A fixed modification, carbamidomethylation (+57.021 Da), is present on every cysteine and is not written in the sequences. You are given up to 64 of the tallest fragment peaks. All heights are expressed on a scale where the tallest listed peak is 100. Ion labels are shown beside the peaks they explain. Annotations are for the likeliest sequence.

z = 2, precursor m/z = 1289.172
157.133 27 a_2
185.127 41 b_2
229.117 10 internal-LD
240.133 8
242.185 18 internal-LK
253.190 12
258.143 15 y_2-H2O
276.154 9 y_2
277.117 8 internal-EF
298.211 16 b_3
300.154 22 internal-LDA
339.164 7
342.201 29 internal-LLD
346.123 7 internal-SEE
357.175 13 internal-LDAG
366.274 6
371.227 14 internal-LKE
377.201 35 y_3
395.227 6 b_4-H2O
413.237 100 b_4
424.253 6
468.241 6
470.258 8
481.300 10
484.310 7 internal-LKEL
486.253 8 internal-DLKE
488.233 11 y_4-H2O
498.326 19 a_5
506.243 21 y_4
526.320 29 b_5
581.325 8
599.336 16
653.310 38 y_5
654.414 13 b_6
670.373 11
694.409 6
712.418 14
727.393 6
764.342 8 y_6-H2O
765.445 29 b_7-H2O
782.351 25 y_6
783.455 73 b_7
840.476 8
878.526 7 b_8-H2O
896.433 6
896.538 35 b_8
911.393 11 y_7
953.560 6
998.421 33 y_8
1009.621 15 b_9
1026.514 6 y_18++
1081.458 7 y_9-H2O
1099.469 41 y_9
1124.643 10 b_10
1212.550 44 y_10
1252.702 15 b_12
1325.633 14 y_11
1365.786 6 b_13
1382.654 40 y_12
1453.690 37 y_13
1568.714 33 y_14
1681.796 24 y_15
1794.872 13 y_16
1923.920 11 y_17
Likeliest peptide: ALLDLKELLDAGILTSEEFETEK - firm, 99%
Modifications: none
Formula: C115H189N25O41
Calculated mass: 2576.3473 Da
Share of listed intensity explained: 88%
Protein: Ankyrin (Fjoh_0898, A5FLJ0)
Residues: 422-444
Species: Flavobacterium johnsoniae

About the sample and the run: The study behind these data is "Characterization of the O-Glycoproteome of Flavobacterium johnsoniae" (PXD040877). The specimen is from Flavobacterium johnsoniae UW101. Recorded for this sample: strain: UW101; material: soluble fraction; extract: SDS-PAGE gel bands, trypsin digest. Digestion: trypsin. Note that the instrument was Orbitrap Fusion Lumos.